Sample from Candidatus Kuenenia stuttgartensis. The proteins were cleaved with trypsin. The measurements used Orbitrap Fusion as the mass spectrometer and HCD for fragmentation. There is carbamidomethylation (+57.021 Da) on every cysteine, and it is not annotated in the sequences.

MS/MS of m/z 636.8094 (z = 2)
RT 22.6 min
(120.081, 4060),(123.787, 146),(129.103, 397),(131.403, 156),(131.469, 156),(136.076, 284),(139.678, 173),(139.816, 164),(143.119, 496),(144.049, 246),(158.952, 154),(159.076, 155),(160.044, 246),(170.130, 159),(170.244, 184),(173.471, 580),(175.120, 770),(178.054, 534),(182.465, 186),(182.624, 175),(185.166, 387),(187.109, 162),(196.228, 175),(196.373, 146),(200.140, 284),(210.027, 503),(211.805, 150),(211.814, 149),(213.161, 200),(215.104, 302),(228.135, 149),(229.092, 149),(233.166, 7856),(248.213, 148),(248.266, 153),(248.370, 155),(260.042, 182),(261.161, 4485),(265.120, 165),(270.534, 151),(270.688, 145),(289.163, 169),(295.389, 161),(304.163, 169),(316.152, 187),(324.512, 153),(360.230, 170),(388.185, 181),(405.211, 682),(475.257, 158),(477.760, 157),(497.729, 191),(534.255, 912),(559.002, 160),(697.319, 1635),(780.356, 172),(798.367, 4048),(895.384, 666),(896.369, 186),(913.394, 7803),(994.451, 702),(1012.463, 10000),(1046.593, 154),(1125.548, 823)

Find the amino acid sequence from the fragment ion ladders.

Charge 2+ and m/z 636.8094 put the neutral mass of the precursor at 1271.604 Da.

y series read C-terminus first; origin at water plus a proton (19.018):
y1 175.120: +156.102 = R
y2 304.163: +129.043 = E
y3 405.211: +101.048 = T
y4 534.255: +129.044 = E
y5 697.319: +163.064 = Y
y6 798.367: +101.048 = T
y7 913.394: +115.027 = D
y8 1012.463: +99.069 = V
y9 1125.548: +113.085 = L/I
MH+ exceeds the last y ion by 147.06, corresponding to F

b ions read from the N-terminal end; the starting point is a proton (1.007):
b2 261.161: +260.154 = possibly F + L/I (order not shown)
b3 360.230: +99.069 = V
b4 475.257: +115.027 = D

Assigned peptide FLVDTYETER, theoretical mass 1271.603 Da. Telling L from I takes more than these masses.

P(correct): 99%
What each peak is: [(120.081, "imm(F)"), (136.076, "imm(Y)"), (175.120, "y1"), (185.166, "internal-LV-CO"), (187.109, "internal-VD-CO"), (213.161, "internal-LV"), (215.104, "internal-VD"), (233.166, "a2"), (261.161, "b2"), (265.120, "internal-TY"), (304.163, "y2"), (316.152, "internal-VDT"), (360.230, "b3"), (388.185, "y3-NH3"), (405.211, "y3"), (475.257, "b4"), (497.729, "y8-H2O^2"), (534.255, "y4"), (697.319, "y5"), (780.356, "y6-H2O"), (798.367, "y6"), (895.384, "y7-H2O"), (896.369, "y7-NH3"), (913.394, "y7"), (994.451, "y8-H2O"), (1012.463, "y8"), (1125.548, "y9")]